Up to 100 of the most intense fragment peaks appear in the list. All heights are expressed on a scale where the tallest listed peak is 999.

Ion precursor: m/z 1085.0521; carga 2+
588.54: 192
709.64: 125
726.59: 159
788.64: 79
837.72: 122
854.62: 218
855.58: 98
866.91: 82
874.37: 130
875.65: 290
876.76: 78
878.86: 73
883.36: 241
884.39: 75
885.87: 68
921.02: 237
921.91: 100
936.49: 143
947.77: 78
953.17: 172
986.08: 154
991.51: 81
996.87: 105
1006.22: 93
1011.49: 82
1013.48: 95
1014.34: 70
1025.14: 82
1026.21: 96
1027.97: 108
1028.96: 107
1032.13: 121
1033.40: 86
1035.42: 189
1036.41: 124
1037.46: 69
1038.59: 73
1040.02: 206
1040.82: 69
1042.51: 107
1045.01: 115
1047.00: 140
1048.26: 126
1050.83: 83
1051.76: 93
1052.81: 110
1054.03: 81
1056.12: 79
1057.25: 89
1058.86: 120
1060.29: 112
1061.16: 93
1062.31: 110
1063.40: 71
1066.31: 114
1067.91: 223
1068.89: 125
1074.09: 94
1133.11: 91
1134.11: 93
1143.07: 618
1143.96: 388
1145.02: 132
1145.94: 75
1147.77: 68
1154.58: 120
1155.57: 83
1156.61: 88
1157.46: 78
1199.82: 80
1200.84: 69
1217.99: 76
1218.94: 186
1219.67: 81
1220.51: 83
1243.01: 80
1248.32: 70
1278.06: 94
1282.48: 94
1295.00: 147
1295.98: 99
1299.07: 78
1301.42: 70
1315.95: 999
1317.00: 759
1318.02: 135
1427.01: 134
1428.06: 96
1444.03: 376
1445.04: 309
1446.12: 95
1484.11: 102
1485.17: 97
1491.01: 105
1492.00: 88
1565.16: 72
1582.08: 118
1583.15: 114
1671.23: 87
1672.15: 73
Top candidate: AVDAAANIQPEDVSSIWNLR (0.90)
Theoretical neutral mass: 2168.0862 Da
Error: +1.6 ppm
Bonds covered: 7 of 19
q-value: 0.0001
Residues the ladder does not order: A1-A6, N7-I8, E11-V13, S15-I16, W17-R20
Annotated peaks: [(588.54, "y4"), (709.64, "b8-NH3"), (726.59, "b8"), (788.64, "y6"), (837.72, "b9-NH3"), (854.62, "b9"), (855.58, "b9 M+1"), (875.65, "y7"), (876.76, "y7 M+1"), (1218.94, "y10"), (1295.00, "b13"), (1295.98, "b13 M+1"), (1315.95, "y11"), (1317.00, "y11 M+1"), (1444.03, "y12"), (1445.04, "y12 M+1"), (1565.16, "b16-NH3"), (1582.08, "b16"), (1583.15, "b16 M+1"), (1671.23, "y14"), (1672.15, "y14 M+1")]

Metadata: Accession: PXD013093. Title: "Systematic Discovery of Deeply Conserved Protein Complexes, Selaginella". Species of origin: Selaginella moellendorffii. Recorded for this sample: run type: fraction series; material: green tissue; extract: native protein extract, size exclusion chromatography; fraction: SEC fraction 26. Digested with trypsin. Recorded on Orbitrap Fusion Lumos. Fragment tolerance: 0.5 m/z.